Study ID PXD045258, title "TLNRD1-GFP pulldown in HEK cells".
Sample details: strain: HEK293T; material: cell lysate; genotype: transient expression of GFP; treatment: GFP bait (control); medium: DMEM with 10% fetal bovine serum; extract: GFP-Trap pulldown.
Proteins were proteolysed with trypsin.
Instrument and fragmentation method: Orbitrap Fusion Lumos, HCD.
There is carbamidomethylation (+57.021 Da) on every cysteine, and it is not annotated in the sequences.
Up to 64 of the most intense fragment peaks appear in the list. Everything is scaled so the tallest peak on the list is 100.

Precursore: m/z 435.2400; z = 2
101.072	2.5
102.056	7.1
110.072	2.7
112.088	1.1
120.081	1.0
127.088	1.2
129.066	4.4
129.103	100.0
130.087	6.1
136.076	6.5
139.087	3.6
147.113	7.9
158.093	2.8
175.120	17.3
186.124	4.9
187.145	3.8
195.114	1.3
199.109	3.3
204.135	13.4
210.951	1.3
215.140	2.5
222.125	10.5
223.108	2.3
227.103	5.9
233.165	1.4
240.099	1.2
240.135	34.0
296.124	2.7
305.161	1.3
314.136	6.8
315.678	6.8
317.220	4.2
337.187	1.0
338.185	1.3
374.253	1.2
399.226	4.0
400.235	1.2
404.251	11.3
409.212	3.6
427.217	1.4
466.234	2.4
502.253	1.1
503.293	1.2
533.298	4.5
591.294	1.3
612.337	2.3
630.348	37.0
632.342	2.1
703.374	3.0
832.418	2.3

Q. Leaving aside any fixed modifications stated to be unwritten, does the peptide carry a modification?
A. Yes. Reportable: cyclisation to pyroglutamate on the N-terminus.

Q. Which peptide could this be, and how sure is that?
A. {"[Gln->pyro-Glu]-QKPESLGK": "99%"}

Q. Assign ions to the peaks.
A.
129.103 y(1)-H2O
630.348 y(6)
240.135 b(2)
204.135 y(2)
404.251 y(4)
222.125 b(2)-H2O
147.113 y(1)
102.056 E immonium
314.136 internal-PES
315.678 y(6)^2
130.087 y(1)-NH3
227.103 internal-PE
186.124 y(2)-H2O
533.298 y(5)
317.220 y(3)
199.109 internal-PE-CO
296.124 internal-PES-H2O
101.072 Q immonium
466.234 b(4)
612.337 y(6)-H2O
223.108 b(2)-NH3
427.217 internal-PESL
337.187 b(3)